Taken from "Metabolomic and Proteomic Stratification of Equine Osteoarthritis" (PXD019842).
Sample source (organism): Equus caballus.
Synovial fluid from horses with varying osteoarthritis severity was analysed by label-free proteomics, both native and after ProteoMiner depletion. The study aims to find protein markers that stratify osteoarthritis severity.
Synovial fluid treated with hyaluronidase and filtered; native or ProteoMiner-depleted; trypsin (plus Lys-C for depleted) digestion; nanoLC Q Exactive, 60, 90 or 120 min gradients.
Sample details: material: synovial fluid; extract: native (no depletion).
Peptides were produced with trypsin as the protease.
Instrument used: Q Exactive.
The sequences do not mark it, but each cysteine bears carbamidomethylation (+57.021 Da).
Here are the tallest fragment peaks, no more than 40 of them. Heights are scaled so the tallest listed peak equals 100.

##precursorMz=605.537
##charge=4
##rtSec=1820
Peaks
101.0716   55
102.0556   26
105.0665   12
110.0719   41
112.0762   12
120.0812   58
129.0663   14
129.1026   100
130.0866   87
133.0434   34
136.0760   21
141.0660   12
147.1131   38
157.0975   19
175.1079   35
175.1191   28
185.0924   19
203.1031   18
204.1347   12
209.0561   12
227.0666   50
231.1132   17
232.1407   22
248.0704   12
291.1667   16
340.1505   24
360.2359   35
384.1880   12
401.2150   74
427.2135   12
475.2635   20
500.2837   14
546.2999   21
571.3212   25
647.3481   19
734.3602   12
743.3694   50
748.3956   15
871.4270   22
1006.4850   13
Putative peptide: TTQFSCNLGEKFEETTADGRK
ID confidence: 0.90
Also possible: nothing close
Modified residues: only the fixed ones
Monoisotopic mass: 2418.1122 Da
Bonds covered: 9 of 20
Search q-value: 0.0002
Source protein: Fatty acid binding protein 5 (FABP5, F6RGN2)
Position in protein: 62-82
Organism: Equus caballus
Observed mass: 2418.119 Da
Annotation: 129.10: y1-18, 130.09: y1-17, 120.08: immonium F, 101.07: immonium Q, 147.11: y1, 175.11: a2, 360.24: y3, 133.04: immonium C(cam), 102.06: immonium E, 546.30: y5, 475.26: y4, 185.09: b2-18, 647.35: y6, 203.10: b2, 748.40: y7, 1006.49: y9, 734.36: y13^2